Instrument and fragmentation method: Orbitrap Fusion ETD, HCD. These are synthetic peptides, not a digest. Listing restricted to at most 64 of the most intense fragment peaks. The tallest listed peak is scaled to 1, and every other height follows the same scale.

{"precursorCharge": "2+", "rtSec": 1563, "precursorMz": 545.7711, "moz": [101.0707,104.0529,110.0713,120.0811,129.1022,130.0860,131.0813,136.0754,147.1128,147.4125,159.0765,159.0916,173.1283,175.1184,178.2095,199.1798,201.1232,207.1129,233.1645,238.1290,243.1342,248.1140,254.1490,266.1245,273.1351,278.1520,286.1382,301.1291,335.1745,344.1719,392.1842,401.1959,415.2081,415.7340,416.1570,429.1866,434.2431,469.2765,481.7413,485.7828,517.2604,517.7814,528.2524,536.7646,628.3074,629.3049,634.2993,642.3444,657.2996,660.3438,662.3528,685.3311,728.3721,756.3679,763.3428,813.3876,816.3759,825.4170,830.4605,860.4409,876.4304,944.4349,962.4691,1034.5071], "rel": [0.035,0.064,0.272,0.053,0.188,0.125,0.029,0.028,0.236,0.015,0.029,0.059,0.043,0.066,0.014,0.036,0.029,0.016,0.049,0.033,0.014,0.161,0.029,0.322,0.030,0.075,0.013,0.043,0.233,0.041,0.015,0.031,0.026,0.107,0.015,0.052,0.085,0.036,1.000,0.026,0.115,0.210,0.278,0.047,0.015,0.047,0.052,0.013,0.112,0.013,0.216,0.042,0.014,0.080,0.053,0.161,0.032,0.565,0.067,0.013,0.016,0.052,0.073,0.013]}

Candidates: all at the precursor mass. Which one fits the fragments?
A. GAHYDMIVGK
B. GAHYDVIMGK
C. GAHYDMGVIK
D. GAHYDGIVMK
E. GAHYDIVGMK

Best fit: E
Matched b and y ions by option: 9 for A, 11 for B, 9 for C, 12 for D and 15 for E.

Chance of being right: 0.99
Assigned peaks:
481.74 → y8²⁺
825.42 → y7
266.12 → b3
110.07 → imm H
147.11 → y1
335.17 → y3
662.35 → y6
129.10 → y1-H2O
813.39 → b8
248.11 → b3-H2O
130.09 → y1-NH3
517.26 → y9²⁺
657.30 → b6
434.24 → y4
756.37 → b7
278.15 → y2
962.47 → y8
104.05 → imm M
944.43 → b9
429.19 → b4
536.76 → precursor-H2O²⁺
629.30 → a6
301.13 → int HY
101.07 → a2
238.13 → a3
401.20 → a4
273.14 → int HY-CO
136.08 → imm Y
392.18 → int YDI
416.16 → int HYD
728.37 → a7